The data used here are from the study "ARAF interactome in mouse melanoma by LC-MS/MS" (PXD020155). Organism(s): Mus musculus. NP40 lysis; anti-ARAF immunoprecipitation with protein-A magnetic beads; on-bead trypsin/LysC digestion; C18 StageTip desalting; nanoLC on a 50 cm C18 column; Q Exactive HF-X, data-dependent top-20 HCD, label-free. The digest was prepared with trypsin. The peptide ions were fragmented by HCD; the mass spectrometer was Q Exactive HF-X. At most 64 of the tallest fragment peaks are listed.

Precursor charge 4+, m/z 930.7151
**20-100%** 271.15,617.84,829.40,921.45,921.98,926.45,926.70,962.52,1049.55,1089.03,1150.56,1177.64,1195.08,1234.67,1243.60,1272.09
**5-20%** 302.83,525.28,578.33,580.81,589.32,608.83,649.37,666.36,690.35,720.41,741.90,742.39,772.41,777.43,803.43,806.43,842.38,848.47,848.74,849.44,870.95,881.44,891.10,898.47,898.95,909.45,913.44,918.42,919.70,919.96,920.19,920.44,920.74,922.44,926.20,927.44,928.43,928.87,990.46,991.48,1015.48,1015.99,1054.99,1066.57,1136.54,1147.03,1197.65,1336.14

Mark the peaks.
271.15 = b2 | 525.28 = b11++ | 578.33 = b5 | 580.81 = b12-NH3++ | 589.32 = b12++ | 608.83 = b13-H2O++ | 617.84 = b13++ | 649.37 = b6 | 666.36 = b14++ | 690.35 = y8 | 720.41 = b7 | 741.90 = y15++ | 772.41 = b16++ | 777.43 = b8 | 803.43 = y9 | 806.43 = y16++ | 829.40 = y24+++ | 848.47 = b9 | 870.95 = y17++ | 891.10 = y26+++ | 919.96 = y18-NH3++ | 926.20 = precursor-H2O++++ | 926.45 = precursor-NH3++++ | 926.70 = precursor-NH3++++ isotope | 962.52 = b10 | 990.46 = b20++ | 1015.48 = y20++ | 1015.99 = y20++ isotope | 1049.55 = b11 | 1054.99 = b21++ | 1089.03 = y21++ | 1150.56 = y35+++ | 1177.64 = b12 | 1195.08 = y23++ | 1197.65 = y13 | 1234.67 = b13 | 1243.60 = y24++ | 1272.09 = y25++ | 1336.14 = y26++

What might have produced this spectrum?
1. NRPPLAAGANSKGPPDFSSDEEREPTPVLGSGASVGR (99%)

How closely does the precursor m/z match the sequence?
Theoretical m/z 930.7148; mass error +0.4 ppm.

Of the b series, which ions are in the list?
b2, b5, b6, b7, b8, b9, b10, b11, b12, b13, b14, b16, b20 and b21.

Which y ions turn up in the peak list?
y8, y9, y13, y15, y16, y17, y20, y21, y23, y24, y25, y26 and y35.

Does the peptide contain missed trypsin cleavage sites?
Missed sites: 2, after K12 and R23.